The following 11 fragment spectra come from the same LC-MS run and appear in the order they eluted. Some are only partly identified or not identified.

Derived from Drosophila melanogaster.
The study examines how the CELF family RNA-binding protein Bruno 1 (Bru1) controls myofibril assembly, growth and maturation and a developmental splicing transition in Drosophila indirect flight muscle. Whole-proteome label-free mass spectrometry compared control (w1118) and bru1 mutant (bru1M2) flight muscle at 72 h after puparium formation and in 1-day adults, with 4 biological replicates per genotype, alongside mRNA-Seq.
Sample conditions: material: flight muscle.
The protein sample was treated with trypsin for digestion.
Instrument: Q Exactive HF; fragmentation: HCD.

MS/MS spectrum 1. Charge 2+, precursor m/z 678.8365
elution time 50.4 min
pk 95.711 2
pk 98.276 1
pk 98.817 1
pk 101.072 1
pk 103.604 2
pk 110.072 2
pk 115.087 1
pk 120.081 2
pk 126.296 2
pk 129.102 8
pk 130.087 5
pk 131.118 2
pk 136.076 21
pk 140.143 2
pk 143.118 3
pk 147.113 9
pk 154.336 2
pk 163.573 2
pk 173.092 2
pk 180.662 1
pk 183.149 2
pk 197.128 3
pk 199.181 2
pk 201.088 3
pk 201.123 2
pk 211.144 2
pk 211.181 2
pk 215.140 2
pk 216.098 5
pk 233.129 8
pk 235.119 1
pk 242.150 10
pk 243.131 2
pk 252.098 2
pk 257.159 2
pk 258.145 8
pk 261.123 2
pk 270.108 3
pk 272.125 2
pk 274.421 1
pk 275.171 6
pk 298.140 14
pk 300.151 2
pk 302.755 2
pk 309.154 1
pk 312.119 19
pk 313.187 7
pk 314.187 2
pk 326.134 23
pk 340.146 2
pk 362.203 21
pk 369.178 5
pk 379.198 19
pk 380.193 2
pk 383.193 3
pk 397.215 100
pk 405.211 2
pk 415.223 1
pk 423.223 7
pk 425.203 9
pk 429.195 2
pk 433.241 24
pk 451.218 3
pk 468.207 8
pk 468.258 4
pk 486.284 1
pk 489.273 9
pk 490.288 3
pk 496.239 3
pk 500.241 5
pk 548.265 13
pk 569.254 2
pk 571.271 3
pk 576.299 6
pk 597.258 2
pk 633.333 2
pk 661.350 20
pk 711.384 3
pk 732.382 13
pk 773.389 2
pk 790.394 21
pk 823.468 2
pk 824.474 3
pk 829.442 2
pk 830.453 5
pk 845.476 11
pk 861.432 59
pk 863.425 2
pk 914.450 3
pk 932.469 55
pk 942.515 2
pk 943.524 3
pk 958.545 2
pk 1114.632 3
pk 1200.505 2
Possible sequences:
1. VD[Dehydrated]DLAAELDASQK	0.45
2. VDD[Dehydrated]LAAELDASQK	0.45
Localization is not certain.
Matched peaks (first sequence): y1 = 147.113, y2 = 275.171, y3 = 362.203, y4 = 433.241, y5 = 548.265, y6 = 661.350, y7 = 790.394, y8 = 861.432, y9 = 932.469, b3 = 312.119, b4 = 425.203, b5 = 496.239, y1-H2O = 129.102, y1-NH3 = 130.087, y2-H2O = 257.159, y2-NH3 = 258.145, y9-H2O = 914.450, int AE-CO = 173.092, int AE = 201.088, int SQ = 216.098, int AAE = 272.125, int D[Dehydrated]DL = 326.134, int AELD = 429.195, imm. Q = 101.072

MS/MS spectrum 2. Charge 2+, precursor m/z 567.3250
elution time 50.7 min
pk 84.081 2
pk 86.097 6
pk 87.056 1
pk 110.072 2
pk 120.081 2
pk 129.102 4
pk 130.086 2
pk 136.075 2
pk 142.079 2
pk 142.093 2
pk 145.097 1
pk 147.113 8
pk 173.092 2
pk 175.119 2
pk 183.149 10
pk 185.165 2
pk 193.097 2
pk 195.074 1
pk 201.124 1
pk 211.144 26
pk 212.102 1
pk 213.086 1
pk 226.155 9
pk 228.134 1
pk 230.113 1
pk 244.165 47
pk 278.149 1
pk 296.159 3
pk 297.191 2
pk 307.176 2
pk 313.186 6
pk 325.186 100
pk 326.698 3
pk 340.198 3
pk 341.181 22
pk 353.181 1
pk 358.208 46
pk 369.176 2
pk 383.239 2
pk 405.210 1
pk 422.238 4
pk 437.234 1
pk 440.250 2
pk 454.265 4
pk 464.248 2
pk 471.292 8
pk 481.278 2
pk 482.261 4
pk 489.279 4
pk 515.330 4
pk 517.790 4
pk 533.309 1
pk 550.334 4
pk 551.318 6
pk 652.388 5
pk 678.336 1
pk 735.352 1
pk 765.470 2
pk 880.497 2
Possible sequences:
1. VGPN[Deamidated]LHGLIGR	0.90
Matched peaks: y1 = 175.119, y5 = 515.330, y6 = 652.388, y6^2+ = 326.698, y7 = 765.470, y7^2+ = 383.239, y8 = 880.497, y9^2+ = 489.279, y10^2+ = 517.790, b4 = 369.176, b5 = 482.261, b5-H2O = 464.248, a2 = 129.102, a3 = 226.155, a4 = 341.181, a5 = 454.265, imm. L/I = 86.097, imm. H = 110.072

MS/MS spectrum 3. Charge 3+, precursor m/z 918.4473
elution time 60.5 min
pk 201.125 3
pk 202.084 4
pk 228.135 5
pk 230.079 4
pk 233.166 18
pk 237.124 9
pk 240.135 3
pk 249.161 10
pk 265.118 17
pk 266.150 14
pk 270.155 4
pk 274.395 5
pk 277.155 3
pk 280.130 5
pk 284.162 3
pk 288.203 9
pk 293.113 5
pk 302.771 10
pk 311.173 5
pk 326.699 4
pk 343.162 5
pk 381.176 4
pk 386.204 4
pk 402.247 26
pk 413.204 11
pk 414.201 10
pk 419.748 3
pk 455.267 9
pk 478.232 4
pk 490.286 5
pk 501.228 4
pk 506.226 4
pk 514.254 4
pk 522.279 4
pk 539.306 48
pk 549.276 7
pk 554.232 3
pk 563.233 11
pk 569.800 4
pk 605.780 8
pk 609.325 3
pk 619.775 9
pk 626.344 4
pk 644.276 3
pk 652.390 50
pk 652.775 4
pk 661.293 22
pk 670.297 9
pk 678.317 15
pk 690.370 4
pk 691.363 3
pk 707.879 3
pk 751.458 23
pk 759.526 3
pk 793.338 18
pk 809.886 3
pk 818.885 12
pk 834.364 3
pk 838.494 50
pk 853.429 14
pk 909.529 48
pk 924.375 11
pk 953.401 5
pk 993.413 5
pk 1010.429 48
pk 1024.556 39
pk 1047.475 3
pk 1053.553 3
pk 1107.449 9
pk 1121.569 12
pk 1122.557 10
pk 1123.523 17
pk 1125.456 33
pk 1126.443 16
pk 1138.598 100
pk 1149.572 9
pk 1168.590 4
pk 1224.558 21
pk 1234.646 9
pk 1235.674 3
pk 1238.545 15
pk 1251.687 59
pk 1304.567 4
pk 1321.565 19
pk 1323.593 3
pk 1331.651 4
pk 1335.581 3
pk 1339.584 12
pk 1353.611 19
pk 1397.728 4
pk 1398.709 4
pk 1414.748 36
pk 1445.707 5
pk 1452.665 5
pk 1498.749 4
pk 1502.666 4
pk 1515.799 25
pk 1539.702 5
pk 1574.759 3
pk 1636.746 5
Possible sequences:
1. YEK[Carbamidomethyl]AEDMSNLTYLNDASVLHNLR	0.85
2. other	0.15
Matched peaks: y2 = 288.203, y3 = 402.247, y4 = 539.306, y4^2+ = 270.155, y5 = 652.390, y5^2+ = 326.699, y6 = 751.458, y7 = 838.494, y7^2+ = 419.748, y8 = 909.529, y8^2+ = 455.267, y9 = 1024.556, y10 = 1138.598, y10^2+ = 569.800, y11 = 1251.687, y11^2+ = 626.344, y12 = 1414.748, y12^2+ = 707.879, y13 = 1515.799, b2 = 293.113, b3 = 478.232, b4 = 549.276, b5 = 678.317, b6 = 793.338, b7 = 924.375, b9 = 1125.456, b9^2+ = 563.233, b10 = 1238.545, b10^2+ = 619.775, b11 = 1339.584, b11^2+ = 670.297, b12 = 1502.666, y4-NH3 = 522.279, y10-NH3 = 1121.569, y11-NH3 = 1234.646, y12-NH3 = 1397.728, y13-NH3 = 1498.749, b5-NH3 = 661.293, b8-H2O = 993.413, b9-H2O = 1107.449, b9-H2O^2+ = 554.232, b11-H2O = 1321.565, b21-H2O^2+ = 1224.558, a2 = 265.118, int SN = 202.084, int NL = 228.135, int ND = 230.079, int YL-CO = 249.161, int YL = 277.155, int LND = 343.162, int EK[Carbamidomethyl]A = 386.204, int LNDA = 414.201, int K[Carbamidomethyl]AED = 501.228, int YLND = 506.226

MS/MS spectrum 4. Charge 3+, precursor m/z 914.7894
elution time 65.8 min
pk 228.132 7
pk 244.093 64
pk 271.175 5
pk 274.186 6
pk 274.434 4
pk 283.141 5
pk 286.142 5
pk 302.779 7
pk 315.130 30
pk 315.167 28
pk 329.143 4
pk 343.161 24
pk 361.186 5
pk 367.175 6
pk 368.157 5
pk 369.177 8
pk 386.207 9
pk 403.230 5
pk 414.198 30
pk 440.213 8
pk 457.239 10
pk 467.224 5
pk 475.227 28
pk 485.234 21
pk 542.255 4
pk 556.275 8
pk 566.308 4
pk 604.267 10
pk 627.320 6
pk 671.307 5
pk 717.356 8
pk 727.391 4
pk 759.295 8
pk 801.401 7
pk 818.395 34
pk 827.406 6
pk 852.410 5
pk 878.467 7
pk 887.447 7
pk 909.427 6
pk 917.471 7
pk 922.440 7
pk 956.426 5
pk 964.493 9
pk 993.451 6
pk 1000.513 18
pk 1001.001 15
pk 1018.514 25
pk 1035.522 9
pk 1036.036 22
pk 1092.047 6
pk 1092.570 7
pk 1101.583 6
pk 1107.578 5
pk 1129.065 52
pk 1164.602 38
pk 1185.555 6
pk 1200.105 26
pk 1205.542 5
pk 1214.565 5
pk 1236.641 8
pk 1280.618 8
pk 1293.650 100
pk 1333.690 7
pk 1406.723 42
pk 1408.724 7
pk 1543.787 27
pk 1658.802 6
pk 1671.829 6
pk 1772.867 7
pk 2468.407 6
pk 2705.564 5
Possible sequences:
1. GADVAAGEAGGITQHIGAFTVTLENGER at M+1	0.99
Matched peaks: y3 = 361.186, y4 = 475.227, y5 = 604.267, y6 = 717.356, y7 = 818.395, y8 = 917.471, y9 = 1018.514, y11 = 1236.641, y12 = 1293.650, y13 = 1406.723, y14 = 1543.787, y15 = 1671.829, y16 = 1772.867, y19^2+ = 1000.513, y20^2+ = 1036.036, y22^2+ = 1129.065, y23^2+ = 1164.602, y24^2+ = 1200.105, b3 = 244.093, b4 = 343.161, b5 = 414.198, b6 = 485.234, b7 = 542.255, b8 = 671.307, y15-H2O^2+ = 827.406, y21-NH3^2+ = 1092.047, b6-H2O = 467.224, a4 = 315.167, a6 = 457.239, int ADV = 286.142, int GEAG = 315.130, int TQH = 367.175

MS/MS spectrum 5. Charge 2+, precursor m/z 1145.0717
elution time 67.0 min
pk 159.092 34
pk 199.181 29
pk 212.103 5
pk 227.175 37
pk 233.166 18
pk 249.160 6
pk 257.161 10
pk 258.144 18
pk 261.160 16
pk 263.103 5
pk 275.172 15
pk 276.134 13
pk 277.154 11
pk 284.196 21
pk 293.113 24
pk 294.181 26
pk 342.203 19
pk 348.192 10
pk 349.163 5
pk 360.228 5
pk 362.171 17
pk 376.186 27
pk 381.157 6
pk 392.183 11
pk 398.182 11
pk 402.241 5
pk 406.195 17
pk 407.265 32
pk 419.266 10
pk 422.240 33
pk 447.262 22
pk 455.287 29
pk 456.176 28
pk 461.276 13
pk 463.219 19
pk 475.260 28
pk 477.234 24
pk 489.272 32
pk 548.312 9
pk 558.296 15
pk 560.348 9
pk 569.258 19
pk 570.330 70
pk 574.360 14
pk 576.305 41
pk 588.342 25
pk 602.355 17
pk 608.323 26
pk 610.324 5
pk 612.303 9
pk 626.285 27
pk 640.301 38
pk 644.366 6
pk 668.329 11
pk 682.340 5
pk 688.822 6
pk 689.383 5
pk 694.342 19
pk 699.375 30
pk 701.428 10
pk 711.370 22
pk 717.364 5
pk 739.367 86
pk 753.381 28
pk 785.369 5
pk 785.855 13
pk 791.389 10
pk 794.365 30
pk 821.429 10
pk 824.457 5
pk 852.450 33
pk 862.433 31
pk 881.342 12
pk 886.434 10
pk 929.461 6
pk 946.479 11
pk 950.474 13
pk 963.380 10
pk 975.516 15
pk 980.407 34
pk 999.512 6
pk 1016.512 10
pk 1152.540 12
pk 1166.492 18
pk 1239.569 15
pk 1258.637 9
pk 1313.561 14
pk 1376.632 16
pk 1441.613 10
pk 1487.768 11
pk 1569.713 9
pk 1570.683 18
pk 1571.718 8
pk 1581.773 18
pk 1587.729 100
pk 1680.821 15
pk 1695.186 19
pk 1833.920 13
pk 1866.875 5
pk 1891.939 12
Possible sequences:
1. IILDFVPNHSSDENVWFQK at M+1	0.99
Matched peaks: y2 = 275.172, y3 = 422.240, y4 = 608.323, y6 = 821.429, y7 = 950.474, y9 = 1152.540, y10 = 1239.569, y11 = 1376.632, y11^2+ = 688.822, y13 = 1587.729, y13^2+ = 794.365, b2 = 227.175, b4 = 455.287, b5 = 602.355, b6 = 701.428, b14 = 1581.773, b14^2+ = 791.389, b15 = 1680.821, b16 = 1866.875, y2-H2O = 257.161, y2-NH3 = 258.144, y13-H2O = 1569.713, y13-NH3 = 1570.683, y13-H2O^2+ = 785.369, y13-NH3^2+ = 785.855, a2 = 199.181, a5 = 574.360, int ILD = 342.203, int PNH = 349.163, int DFV = 362.171, int LDF = 376.186, int LDFV = 475.260, int ILDF = 489.272, imm. W = 159.092

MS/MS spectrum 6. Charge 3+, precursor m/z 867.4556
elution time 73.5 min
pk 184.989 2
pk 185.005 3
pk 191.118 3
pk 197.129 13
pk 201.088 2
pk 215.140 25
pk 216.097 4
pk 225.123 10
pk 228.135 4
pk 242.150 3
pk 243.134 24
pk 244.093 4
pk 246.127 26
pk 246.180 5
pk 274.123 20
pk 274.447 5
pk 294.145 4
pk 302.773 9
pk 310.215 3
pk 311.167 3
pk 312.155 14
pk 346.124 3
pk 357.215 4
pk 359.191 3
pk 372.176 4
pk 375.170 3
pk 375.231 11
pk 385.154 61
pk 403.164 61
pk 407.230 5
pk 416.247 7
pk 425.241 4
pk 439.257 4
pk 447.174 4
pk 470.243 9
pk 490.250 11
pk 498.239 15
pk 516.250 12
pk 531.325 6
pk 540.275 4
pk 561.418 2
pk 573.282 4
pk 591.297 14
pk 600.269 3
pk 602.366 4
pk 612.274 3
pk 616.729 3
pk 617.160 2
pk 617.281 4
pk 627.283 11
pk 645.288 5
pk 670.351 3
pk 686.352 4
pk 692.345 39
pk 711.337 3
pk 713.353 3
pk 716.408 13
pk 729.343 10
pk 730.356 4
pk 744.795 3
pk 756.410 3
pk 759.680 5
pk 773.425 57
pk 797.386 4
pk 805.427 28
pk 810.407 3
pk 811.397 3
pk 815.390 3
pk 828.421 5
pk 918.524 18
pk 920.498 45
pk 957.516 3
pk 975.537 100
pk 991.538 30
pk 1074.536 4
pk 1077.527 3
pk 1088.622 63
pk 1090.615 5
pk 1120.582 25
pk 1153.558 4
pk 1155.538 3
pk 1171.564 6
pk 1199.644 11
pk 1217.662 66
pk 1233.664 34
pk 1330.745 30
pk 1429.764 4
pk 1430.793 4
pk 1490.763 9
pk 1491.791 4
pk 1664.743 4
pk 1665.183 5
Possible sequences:
1. GSLEDQVVQTNPVLEAFGNAK[Formyl]TVR	0.90
Matched peaks: y3 = 375.231, y4 = 531.325, y5 = 602.366, y6 = 716.408, y7 = 773.425, y8 = 920.498, y9 = 991.538, y10 = 1120.582, y11 = 1233.664, b7 = 729.343, b8 = 828.421, b11 = 1171.564, y7-NH3 = 756.410, b6-H2O = 612.274, b7-H2O = 711.337, b8-H2O = 810.407, b8-NH3 = 811.397, b11-H2O = 1153.558, int PVL = 310.215, int K[Formyl]TV = 357.215, int PVLE = 439.257

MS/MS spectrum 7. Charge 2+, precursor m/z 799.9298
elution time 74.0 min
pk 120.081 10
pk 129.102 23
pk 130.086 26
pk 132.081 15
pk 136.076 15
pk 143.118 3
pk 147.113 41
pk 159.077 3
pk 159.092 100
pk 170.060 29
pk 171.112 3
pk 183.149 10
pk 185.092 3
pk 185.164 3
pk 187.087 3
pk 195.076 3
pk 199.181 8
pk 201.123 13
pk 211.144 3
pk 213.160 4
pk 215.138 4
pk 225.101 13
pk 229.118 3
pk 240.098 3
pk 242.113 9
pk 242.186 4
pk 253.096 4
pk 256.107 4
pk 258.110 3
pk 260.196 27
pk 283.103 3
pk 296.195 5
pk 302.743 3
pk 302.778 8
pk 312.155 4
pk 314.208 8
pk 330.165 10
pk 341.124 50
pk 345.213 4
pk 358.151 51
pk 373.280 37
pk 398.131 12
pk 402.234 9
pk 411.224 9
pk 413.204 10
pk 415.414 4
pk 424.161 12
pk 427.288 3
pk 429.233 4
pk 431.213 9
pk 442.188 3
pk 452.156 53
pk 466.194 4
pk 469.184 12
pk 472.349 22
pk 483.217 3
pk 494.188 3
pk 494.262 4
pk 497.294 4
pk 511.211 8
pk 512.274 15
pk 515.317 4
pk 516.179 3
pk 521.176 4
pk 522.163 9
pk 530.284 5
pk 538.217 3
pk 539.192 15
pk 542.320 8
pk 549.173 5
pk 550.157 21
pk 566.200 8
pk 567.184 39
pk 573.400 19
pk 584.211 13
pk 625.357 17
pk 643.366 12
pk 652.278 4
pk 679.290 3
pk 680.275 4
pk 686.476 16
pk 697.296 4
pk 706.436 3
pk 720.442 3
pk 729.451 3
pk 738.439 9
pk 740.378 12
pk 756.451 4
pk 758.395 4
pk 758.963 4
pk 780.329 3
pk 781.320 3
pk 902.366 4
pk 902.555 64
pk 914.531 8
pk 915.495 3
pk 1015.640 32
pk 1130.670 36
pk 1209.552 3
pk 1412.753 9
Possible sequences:
1. WNGQ[Ammonia-loss]DLTDLTVLIK	0.45
2. WN[Ammonia-loss]GQDLTDLTVLIK	0.30
3. other	0.25
Localization is not certain.
Matched peaks (first sequence): y1 = 147.113, y2 = 260.196, y3 = 373.280, y4 = 472.349, y5 = 573.400, y6 = 686.476, y8 = 902.555, y9 = 1015.640, y10 = 1130.670, y13 = 1412.753, b3 = 358.151, b4 = 469.184, b5 = 584.211, b6 = 697.296, y1-H2O = 129.102, y1-NH3 = 130.086, y2-H2O = 242.186, b3-NH3 = 341.124, b4-NH3 = 452.156, b5-H2O = 566.200, b5-NH3 = 567.184, b6-H2O = 679.290, b6-NH3 = 680.275, b7-H2O = 780.329, b7-NH3 = 781.320, b11-NH3 = 1209.552, int VL-CO = 185.164, int TV = 201.123, int VL = 213.160, int LT = 215.138, int DL = 229.118, int NGQ[Ammonia-loss] = 283.103, int LTV-H2O = 296.195, int DLT-H2O = 312.155, int LTV = 314.208, int DLT = 330.165, int NGQ[Ammonia-loss]D = 398.131, int LTVL = 427.288, int DLTV = 429.233, int TDLT = 431.213, imm. W = 159.092

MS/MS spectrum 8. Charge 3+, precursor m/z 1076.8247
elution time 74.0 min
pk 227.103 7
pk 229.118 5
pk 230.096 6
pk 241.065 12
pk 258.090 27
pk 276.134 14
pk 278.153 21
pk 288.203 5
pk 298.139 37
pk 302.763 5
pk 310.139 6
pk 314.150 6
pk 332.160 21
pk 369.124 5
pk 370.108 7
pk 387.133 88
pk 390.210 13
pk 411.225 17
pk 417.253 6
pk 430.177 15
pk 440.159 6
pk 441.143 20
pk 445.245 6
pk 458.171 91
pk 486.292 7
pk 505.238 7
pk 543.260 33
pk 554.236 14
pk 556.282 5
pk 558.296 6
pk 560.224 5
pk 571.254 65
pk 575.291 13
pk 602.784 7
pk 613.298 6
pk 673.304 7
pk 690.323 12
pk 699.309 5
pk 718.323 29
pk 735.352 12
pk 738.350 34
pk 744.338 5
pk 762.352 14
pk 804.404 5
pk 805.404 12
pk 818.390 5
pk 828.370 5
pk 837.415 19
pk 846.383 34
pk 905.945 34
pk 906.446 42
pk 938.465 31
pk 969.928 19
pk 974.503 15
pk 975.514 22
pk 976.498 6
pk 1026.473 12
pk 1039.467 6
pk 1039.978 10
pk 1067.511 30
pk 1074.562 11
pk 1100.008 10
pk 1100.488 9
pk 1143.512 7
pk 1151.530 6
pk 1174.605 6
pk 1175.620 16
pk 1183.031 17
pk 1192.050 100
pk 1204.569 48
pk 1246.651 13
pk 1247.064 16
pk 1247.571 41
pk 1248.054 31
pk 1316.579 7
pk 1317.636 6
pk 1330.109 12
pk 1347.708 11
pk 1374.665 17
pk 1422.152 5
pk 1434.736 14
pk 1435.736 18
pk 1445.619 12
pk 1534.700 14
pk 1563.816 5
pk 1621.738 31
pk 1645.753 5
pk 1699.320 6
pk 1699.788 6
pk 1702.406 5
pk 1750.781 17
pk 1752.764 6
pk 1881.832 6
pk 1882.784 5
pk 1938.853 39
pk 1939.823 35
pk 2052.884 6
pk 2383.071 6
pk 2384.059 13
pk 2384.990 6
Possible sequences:
1. C[Carbamidomethyl]PEALFQPSFLGMESC[Carbamidomethyl]GIHETVYN[Ammonia-loss]SIMK	0.70
2. other	0.30
Matched peaks: y2 = 278.153, y5 = 575.291, y6 = 738.350, y7 = 837.415, y8 = 938.465, y9 = 1067.511, y10 = 1204.569, y10^2+ = 602.784, y11 = 1317.636, y12 = 1374.665, y13 = 1534.700, y14 = 1621.738, y15 = 1750.781, y16 = 1881.832, y17 = 1938.853, y17^2+ = 969.928, y18^2+ = 1026.473, y19^2+ = 1100.008, y20^2+ = 1143.512, y21 = 2383.071, y21^2+ = 1192.050, b2 = 258.090, b3 = 387.133, b4 = 458.171, b5 = 571.254, b6 = 718.323, b7 = 846.383, y21-H2O^2+ = 1183.031, y22-H2O^2+ = 1247.064, y22-NH3^2+ = 1247.571, b3-H2O = 369.124, b4-H2O = 440.159, b7-H2O = 828.370, a2 = 230.096, a4 = 430.177, a5 = 543.260, a6 = 690.323, a7 = 818.390, int PE = 227.103, int FQ = 276.134, int PEA = 298.139, int PSF-H2O = 314.150, int PSF = 332.160, int PEAL = 411.225, int PSFL = 445.245, int PEALF = 558.296, y21 iso1 = 2384.059

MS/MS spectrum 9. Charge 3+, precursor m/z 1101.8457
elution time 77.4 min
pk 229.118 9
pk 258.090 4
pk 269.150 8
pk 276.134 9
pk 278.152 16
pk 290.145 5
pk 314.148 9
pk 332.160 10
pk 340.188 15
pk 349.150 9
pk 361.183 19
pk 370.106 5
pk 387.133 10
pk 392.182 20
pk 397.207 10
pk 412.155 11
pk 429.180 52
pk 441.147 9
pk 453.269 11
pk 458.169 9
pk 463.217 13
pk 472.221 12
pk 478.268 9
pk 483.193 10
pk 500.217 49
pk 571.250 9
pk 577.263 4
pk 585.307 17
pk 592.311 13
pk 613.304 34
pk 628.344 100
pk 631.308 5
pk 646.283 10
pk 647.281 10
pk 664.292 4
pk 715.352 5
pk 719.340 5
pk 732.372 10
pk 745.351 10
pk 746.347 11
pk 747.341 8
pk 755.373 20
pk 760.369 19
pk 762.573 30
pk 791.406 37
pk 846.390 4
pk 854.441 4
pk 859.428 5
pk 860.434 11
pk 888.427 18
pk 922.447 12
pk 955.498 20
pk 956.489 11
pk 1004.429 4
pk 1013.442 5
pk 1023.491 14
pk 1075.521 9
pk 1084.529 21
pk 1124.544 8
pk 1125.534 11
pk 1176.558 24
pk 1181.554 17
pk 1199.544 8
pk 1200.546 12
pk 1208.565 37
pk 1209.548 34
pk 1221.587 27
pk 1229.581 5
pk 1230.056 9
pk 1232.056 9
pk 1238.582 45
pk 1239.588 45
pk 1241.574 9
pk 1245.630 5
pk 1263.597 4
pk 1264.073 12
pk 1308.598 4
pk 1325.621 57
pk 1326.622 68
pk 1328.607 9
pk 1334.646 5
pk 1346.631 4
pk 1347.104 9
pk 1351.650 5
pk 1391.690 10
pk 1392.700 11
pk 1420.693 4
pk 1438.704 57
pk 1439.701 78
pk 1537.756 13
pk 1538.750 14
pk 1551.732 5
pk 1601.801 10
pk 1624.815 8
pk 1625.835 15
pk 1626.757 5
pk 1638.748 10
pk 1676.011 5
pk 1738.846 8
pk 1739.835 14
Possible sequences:
1. C[Carbamidomethyl]PELLFQPSFLGM[Oxidation]ESC[Carbamidomethyl]GIHETVYNSIMK	0.75
2. other	0.25
Matched peaks: y2 = 278.152, y4 = 478.268, y5 = 592.311, y6 = 755.373, y7 = 854.441, y8 = 955.498, y9 = 1084.529, y10 = 1221.587, y12 = 1391.690, y13 = 1551.732, y14 = 1638.748, y21^2+ = 1208.565, b2 = 258.090, b3 = 387.133, b4 = 500.217, b5 = 613.304, b6 = 760.369, b7 = 888.427, y21-CH4SO^2+ = 1176.558, y21-H2O^2+ = 1199.544, y22-NH3^2+ = 1264.073, a4 = 472.221, a5 = 585.307, a6 = 732.372, a7 = 860.434, int PSF-H2O = 314.148, int PSF = 332.160, int PEL = 340.188, int PELL = 453.269, y12 iso1 = 1392.700

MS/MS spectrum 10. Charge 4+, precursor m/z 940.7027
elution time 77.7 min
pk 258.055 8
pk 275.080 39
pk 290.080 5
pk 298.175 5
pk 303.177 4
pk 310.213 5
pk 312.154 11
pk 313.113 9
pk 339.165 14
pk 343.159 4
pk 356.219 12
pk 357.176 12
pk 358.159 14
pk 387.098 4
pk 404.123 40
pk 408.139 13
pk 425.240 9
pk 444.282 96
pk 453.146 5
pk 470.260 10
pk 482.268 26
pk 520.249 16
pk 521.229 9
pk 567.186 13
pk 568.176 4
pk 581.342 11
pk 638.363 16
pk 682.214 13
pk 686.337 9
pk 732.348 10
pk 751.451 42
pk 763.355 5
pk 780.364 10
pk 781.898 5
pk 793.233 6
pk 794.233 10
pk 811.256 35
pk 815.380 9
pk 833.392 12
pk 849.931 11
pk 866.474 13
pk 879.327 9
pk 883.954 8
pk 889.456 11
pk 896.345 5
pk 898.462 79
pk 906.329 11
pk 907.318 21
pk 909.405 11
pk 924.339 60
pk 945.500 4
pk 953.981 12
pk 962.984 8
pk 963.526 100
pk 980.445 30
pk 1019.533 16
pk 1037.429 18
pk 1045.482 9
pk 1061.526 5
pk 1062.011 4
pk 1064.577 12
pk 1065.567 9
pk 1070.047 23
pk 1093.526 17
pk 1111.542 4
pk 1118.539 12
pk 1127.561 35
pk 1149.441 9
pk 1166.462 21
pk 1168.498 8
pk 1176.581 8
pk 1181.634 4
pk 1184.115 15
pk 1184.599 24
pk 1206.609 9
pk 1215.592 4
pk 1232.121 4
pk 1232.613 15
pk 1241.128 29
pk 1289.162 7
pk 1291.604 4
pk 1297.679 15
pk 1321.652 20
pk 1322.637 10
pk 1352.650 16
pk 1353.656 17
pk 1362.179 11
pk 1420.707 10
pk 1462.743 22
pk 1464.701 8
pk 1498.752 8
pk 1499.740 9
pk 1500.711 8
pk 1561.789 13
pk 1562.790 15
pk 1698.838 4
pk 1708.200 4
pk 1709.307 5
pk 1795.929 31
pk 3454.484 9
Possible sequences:
1. NC[Carbamidomethyl]EYDELIEINLDTLEPHVN[Ammonia-loss]GPFTPDLGHPISK	0.70
2. other	0.30
Matched peaks: y4 = 444.282, y5 = 581.342, y6 = 638.363, y7 = 751.451, y8 = 866.474, y9 = 963.526, y9^2+ = 482.268, y10 = 1064.577, y14 = 1462.743, y15 = 1561.789, y16 = 1698.838, y16^2+ = 849.931, y17 = 1795.929, y17^2+ = 898.462, y18^2+ = 962.984, y19^2+ = 1019.533, y20^2+ = 1070.047, y21^2+ = 1127.561, y22^2+ = 1184.115, y23^2+ = 1241.128, y24^2+ = 1297.679, y25^2+ = 1362.179, b2 = 275.080, b3 = 404.123, b4 = 567.186, b5 = 682.214, b6 = 811.256, b7 = 924.339, b8 = 1037.429, b9 = 1166.462, y17-H2O^2+ = 889.456, y18-H2O^2+ = 953.981, y20-NH3^2+ = 1061.526, y23-H2O^2+ = 1232.121, y23-NH3^2+ = 1232.613, y24-NH3^2+ = 1289.162, y25-NH3^2+ = 1353.656, b2-NH3 = 258.055, b3-NH3 = 387.098, b6-NH3 = 794.233, b7-H2O = 906.329, b7-NH3 = 907.318, b9-NH3 = 1149.441, a7 = 896.345, int C[Carbamidomethyl]E = 290.080, int PIS = 298.175, int EIN-H2O = 339.165, int NLD = 343.159, int ELI = 356.219, int EIN = 357.176, int DEL = 358.159, int EYD = 408.139, int C[Carbamidomethyl]EY = 453.146, int IEIN = 470.260, int PDLGH = 520.249, y15 iso1 = 1562.790

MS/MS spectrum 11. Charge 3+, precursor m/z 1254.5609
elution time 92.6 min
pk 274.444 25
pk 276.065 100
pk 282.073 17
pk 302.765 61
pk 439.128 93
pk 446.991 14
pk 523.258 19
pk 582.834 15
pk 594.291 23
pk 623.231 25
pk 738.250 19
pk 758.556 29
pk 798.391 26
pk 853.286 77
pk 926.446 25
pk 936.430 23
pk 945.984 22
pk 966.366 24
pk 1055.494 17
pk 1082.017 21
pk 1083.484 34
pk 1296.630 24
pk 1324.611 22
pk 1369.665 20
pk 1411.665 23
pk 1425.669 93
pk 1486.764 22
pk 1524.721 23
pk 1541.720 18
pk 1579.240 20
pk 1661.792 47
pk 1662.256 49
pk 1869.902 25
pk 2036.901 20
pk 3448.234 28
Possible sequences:
1. C[Carbamidomethyl]DYPAAC[Carbamidomethyl]NAMETLLIHEDLMSGAIFGDVC[Carbamidomethyl]NMLK at M+2	0.45
2. C[Carbamidomethyl]DYPAAC[Carbamidomethyl]N[Deamidated]AMETLLIHEDLMSGAIFGDVC[Carbamidomethyl]NMLK at M+1	0.15
3. other	0.40
Deamidation and a 13C precursor both add about 1 Da.
Matched peaks (first sequence): y8 = 936.430, y9 = 1083.484, y13 = 1411.665, y18 = 2036.901, y27^2+ = 1541.720, b2 = 276.065, b3 = 439.128, y14-H2O = 1524.721